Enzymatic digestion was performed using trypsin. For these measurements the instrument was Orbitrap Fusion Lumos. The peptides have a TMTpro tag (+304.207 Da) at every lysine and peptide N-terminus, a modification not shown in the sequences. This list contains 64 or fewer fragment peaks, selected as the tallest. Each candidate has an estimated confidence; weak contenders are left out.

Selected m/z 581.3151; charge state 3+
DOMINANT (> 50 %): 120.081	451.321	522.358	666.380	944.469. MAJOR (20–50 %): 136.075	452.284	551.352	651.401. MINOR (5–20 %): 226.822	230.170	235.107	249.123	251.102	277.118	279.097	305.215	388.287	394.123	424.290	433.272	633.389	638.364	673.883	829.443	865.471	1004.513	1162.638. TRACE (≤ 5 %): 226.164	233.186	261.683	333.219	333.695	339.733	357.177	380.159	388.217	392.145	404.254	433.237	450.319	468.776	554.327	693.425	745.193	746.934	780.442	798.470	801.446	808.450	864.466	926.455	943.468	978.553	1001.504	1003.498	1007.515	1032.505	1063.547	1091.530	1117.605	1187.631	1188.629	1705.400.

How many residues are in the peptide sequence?
Number of residues: 9.

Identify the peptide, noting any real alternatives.
FVDYDFEAK
Conf.: very strong
Other possibilities: none found

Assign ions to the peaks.
ion	m/z
y_1	451.321
y_1++	226.164
y_2	522.358
y_2++	261.683
y_3	651.401
y_4	798.470
b_1	452.284
b_2	551.352
b_3	666.380
b_4	829.443
b_5	944.469
b_6	1091.530
y_3-H2O	633.389
b_5-H2O	926.455
a_1	424.290
a_4	801.446
a_6	1063.547
FE-CO internal	249.123
DY-CO internal	251.102
FE internal	277.118
DY internal	279.097
DFE internal	392.145
DYD internal	394.123
imm. F	120.081
imm. Y	136.075
cleaved tag	305.215

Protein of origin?
Large ribosomal subunit protein bL17 (rplQ, Q6MJ37), residues 116 to 124.

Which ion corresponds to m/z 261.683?
m/z 261.683 is assigned as y_2++, that is, the last 2 residues (AK), charge 2+.

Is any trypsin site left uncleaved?
The peptide contains none.

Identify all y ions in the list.
y1, y2, y3 and y4.